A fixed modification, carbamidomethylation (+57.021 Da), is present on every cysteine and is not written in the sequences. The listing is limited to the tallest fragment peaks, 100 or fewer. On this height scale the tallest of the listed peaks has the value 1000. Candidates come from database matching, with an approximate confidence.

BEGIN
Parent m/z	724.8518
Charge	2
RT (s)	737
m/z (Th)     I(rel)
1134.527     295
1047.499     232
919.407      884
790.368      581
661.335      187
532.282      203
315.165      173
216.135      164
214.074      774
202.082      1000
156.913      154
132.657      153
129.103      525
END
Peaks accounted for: 202.082 is b2 | 919.407 is y7 | 790.368 is y6 | 1134.527 is y9 | 1047.499 is y8 | 532.282 is y4 | 315.165 is b3 | 216.135 is int SK
First choice: SNLSKEEETQQR, confident, 99%
PTMs: none | Theoretical neutral mass: 1447.6903 Da | Explained intensity: 66% | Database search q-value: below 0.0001 | Neutral mass: 1447.689 Da | Order taken from the database: S1-N2, T9-R12

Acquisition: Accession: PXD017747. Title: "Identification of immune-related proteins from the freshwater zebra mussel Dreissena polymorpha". Origin (species): Dreissena polymorpha. Digest: trypsin. Analysis was carried out on Q Exactive HF.